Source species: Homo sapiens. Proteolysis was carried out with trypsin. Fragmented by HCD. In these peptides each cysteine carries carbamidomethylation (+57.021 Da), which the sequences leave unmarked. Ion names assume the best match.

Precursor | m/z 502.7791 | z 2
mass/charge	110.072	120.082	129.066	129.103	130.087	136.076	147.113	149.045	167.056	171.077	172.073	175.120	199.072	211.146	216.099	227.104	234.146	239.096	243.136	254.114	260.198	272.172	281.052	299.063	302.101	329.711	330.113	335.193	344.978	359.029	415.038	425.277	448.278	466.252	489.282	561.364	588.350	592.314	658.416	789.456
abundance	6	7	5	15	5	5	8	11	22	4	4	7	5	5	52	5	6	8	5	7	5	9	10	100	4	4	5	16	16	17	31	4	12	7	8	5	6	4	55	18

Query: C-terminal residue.
K, lysine.

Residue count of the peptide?
Residue count: 9.

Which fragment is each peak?
ion	m/z
y1 +K	147.113
y2 +S	234.146
y3 +T	335.193
y4 +I	448.278
y5 +I	561.364
y6 +P	658.416
y6 2+	329.711
y7 +M	789.456
b2 +TN	216.099
y1-H2O	129.103
y1-NH3	130.087
b2-NH3	199.072
b3-NH3	330.113
internal PIIT	425.277

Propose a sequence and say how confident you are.
TNMPIITSK
Match confidence: very high, 99%